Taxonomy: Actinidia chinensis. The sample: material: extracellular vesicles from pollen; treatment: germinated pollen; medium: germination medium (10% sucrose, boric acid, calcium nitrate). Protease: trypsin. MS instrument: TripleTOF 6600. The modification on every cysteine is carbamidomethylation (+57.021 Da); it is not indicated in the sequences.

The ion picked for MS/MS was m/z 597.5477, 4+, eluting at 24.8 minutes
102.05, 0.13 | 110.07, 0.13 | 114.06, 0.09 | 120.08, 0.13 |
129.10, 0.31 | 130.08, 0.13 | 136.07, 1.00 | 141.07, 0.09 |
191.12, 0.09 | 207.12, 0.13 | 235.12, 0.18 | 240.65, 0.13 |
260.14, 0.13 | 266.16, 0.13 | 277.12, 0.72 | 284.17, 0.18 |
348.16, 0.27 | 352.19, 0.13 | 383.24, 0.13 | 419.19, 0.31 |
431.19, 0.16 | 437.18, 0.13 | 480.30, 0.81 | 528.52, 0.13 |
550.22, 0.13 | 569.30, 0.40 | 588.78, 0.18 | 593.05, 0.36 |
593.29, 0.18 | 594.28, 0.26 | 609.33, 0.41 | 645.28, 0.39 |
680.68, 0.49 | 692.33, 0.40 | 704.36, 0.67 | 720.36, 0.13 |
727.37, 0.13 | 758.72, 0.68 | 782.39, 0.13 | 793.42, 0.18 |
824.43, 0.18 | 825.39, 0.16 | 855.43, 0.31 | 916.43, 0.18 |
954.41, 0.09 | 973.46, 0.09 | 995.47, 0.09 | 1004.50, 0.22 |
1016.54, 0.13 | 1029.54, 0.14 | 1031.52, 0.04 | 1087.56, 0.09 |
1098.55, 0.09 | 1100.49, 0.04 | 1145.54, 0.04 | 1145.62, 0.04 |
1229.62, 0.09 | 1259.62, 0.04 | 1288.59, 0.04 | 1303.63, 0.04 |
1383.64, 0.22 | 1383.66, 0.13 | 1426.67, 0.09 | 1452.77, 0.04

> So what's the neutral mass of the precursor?
M = (m/z − 1.00728) × 4 = 2386.162 Da.

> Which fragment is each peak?
284.17 y_2 | 383.24 y_3 | 480.30 y_4 | 240.65 y_4^2 | 609.33 y_5 | 824.43 y_7 | 1383.66 y_12 | 692.33 y_12^2 | 855.43 y_15^2 | 680.68 y_18^3 | 704.36 y_19^3 | 528.52 y_19^4 | 758.72 y_20^3 | 277.12 b_2 | 348.16 b_3 | 419.19 b_4 | 1004.50 b_9 | 782.39 b_14^2 | 129.10 y_1-H2O | 720.36 y_6-NH3 | 593.05 precursor-H2O^4 | 593.29 precursor-NH3^4 | 260.14 internal-MK | 431.19 internal-PGFE | 437.18 internal-YAAM | 110.07 Imm-H | 120.08 Imm-F | 136.07 Imm-Y

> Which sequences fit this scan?
(ac)-AYAAMKPTKPGFEESQEPVHK [0.99]